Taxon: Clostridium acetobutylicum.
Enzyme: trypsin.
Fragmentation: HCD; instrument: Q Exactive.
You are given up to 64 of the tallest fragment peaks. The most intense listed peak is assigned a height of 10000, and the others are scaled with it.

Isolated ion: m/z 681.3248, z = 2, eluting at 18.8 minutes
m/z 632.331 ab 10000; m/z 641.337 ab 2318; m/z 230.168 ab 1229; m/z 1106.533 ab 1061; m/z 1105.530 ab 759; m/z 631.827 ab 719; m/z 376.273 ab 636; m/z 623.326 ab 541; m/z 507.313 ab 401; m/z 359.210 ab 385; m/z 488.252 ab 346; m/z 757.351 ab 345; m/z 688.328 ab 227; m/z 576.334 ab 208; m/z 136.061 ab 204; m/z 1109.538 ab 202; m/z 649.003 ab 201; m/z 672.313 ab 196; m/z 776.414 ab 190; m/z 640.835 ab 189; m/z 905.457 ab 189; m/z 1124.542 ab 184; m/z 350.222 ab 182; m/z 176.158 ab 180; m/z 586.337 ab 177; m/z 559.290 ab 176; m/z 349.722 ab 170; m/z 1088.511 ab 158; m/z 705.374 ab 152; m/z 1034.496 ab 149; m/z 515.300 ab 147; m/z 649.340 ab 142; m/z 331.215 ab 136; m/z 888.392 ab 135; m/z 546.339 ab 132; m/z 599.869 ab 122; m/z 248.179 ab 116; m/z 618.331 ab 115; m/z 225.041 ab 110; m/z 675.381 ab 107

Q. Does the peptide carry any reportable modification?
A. Yes: a TMT 6/10/11-plex tag on the N-terminus, phosphorylation on S5 and a TMT 6/10/11-plex tag on K7.

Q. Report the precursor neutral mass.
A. 1360.635 Da, found by subtracting 1.00728 from the m/z and multiplying the difference by 2.

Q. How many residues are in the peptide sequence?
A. 7 residues.

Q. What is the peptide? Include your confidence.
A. (tmt)-EEAES(ph)MK(tmt)
Posterior probability: 0.99
Next best: none

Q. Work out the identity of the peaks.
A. intact tag (230.168), a1 (331.215), b1 (359.210), y1 (376.273), b2 (488.252), y2 (507.313), b3 (559.290), y3-H3PO4 (576.334), p-H3PO4++ (632.331), p-H2O++ (672.313), b4 (688.328), y4-H3PO4 (705.374), b5-H3PO4 (757.351), y5-H3PO4 (776.414), b6-H3PO4 (888.392), y6-H3PO4 (905.457)

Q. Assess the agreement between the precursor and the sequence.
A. The calculated value is m/z 681.3248, and the resulting error is -0.1 ppm.